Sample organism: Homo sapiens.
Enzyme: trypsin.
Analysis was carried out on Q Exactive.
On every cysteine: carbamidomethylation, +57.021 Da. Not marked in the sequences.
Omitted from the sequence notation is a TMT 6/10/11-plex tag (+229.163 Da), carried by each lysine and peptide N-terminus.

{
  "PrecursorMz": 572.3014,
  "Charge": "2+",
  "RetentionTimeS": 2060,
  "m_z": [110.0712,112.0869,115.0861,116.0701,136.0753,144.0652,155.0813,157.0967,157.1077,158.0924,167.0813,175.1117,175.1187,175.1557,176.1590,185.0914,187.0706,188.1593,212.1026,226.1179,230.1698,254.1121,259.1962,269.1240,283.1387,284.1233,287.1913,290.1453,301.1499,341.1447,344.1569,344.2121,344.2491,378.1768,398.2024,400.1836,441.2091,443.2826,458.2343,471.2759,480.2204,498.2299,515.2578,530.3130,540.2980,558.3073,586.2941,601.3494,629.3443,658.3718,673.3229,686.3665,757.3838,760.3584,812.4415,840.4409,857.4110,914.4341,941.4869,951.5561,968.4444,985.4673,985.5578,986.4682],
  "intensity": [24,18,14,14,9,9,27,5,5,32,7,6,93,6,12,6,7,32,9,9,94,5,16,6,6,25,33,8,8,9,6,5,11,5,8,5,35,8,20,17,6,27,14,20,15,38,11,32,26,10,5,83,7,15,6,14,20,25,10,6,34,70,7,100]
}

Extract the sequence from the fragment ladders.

The neutral mass of the precursor (m/z 572.3014, 2+) is 1142.588 Da.

From a start of water plus a proton (19.018), the y ions read from the C-terminal end:
y1 175.1187: +156.1009 = R
y 458.2343: +283.1156 = a gap that may be P + W (this step gives no order)
y 515.2578: +57.0235 = G
y 586.2941: +71.0363 = A
y 673.3229: +87.0288 = S
y 760.3584: +87.0355 = S
y 857.4110: +97.0526 = P
Beyond the last y ion, up to the whole peptide (MH+): 286.18 = G with the terminal +229.16

Here is the b series, read from the N-terminus and starting from a proton (1.007):
b1 287.1913: +286.1840 = G with the terminal +229.16
b3 471.2759: +184.0846 = a gap that may be P + S (this step gives no order)
b4 558.3073: +87.0314 = S
b5 629.3443: +71.0370 = A
b6 686.3665: +57.0222 = G
b8 840.4409: +154.0744 = a gap that may be G + P (this step gives no order)
Remainder from the last b ion to MH+ minus water: 285.14 = a gap that may be E + R, or V + W (this step gives no order)

b 840.4409 plus y 175.1187 differs from the neutral mass plus two protons by 129.04 = E

Sequence with mass gaps: GPSSAG{154.0744}ER.

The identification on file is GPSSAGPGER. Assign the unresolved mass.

154.0744 = PG (calculated 154.074)
Peptide mass: 1142.588 Da (calculated).

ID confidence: 99%
Matched peaks:
- 112.09: imm. R-NH3
- 155.08: int(GP)
- 157.10: int(PS-CO)
- 157.11: y1-H2O
- 158.09: y1-NH3
- 167.08: int(PS-H2O)
- 175.12: y1
- 185.09: int(PS)
- 187.07: int(GE)
- 212.10: int(GPG)
- 226.12: int(AGP)
- 230.17: intact tag
- 259.20: a1
- 283.14: int(AGPG)
- 284.12: int(PGE)
- 287.19: b1
- 341.14: int(GPGE)
- 344.16: y3-NH3
- 400.18: int(PSSAG)
- 441.21: y4-NH3
- 443.28: a3
- 458.23: y4
- 471.28: b3
- 498.23: y5-NH3
- 515.26: y5
- 530.31: a4
- 540.30: b4-H2O
- 558.31: b4
- 586.29: y6
- 601.35: a5
- 629.34: b5
- 658.37: a6
- 673.32: y7
- 686.37: b6
- 760.36: y8
- 812.44: a8
- 840.44: b8
- 857.41: y9